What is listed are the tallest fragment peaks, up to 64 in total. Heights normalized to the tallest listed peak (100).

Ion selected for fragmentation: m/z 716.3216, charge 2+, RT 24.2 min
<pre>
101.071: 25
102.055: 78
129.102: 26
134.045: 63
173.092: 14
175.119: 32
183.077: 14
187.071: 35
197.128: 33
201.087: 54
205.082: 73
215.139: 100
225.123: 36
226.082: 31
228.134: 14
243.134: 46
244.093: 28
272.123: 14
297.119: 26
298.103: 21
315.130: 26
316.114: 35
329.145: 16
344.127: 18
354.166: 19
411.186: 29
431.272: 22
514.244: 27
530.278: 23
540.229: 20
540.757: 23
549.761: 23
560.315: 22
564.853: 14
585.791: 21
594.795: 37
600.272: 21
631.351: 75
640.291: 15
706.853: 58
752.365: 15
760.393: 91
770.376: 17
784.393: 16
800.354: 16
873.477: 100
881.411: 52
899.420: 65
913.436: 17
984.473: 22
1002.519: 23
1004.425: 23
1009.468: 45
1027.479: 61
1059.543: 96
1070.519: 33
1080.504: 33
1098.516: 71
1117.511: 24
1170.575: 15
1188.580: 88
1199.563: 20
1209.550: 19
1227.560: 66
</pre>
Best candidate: ENAIDRAEQAEAD
How sure: 0.50
Also possible: ENALDRAEQAEAD (0.50)
The sequence fits with Ile and with Leu.
Matched peaks, assuming the first: 101.071: imm. Q, 102.055: a(1), 134.045: y(1), 173.092: int(AE-CO), 183.077: int(AE-H2O), 187.071: y(2)-H2O, 201.087: int(AE), 205.082: y(2), 226.082: b(2)-H2O, 244.093: b(2), 272.123: int(AEA), 297.119: b(3)-H2O, 298.103: b(3)-NH3, 315.130: b(3), 316.114: y(3)-H2O, 329.145: int(AEQ), 411.186: b(4)-NH3, 514.244: b(9)++, 540.757: b(10)-H2O++, 549.761: b(10)++, 752.365: b(7)-H2O, 770.376: b(7), 881.411: b(8)-H2O, 899.420: b(8), 1004.425: y(9), 1009.468: b(9)-H2O, 1027.479: b(9), 1070.519: a(10), 1080.504: b(10)-H2O, 1098.516: b(10), 1117.511: y(10), 1199.563: a(11), 1209.550: b(11)-H2O, 1227.560: b(11)

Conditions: organism=Homo sapiens. The protease here was trypsin. Fragmentation by HCD; spectra measured on Q Exactive.